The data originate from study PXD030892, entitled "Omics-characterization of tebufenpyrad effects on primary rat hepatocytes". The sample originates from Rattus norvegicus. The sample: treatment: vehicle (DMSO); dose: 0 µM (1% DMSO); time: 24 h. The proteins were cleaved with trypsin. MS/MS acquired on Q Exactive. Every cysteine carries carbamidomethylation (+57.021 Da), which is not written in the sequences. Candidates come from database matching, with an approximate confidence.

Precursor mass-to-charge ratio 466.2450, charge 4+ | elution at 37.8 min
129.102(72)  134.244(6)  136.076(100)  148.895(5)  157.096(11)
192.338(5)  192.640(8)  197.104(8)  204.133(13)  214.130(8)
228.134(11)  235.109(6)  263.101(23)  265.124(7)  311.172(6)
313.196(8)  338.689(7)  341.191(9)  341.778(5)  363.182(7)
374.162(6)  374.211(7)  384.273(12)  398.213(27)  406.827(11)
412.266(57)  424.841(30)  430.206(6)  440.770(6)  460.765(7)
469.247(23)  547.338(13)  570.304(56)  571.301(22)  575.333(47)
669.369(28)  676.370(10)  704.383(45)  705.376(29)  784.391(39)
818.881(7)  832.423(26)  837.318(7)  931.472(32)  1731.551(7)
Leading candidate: GRVVYEAGVFDVTAGHGK
Probability correct: 0.99
Not ruled out: none
Mods: none
Error: +1.4 ppm
Explained intensity: 76%
Bond coverage: 15 of 17
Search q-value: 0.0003
Protein's organism: Rattus norvegicus
Annotated peaks:
y1-H2O	129.102
Y immonium	136.076
int. GV	157.096
b2-NH3	197.104
y2	204.133
b2	214.130
int. AGV	228.134
int. FD-CO	235.109
int. FD	263.101
b3	313.196
y3	341.191
y11^3	363.182
a4	384.273
y4	398.213
b4	412.266
y5	469.247
y6	570.304
b5	575.333
y7	669.369
b6	704.383
y8	784.391
b8	832.423
y9	931.472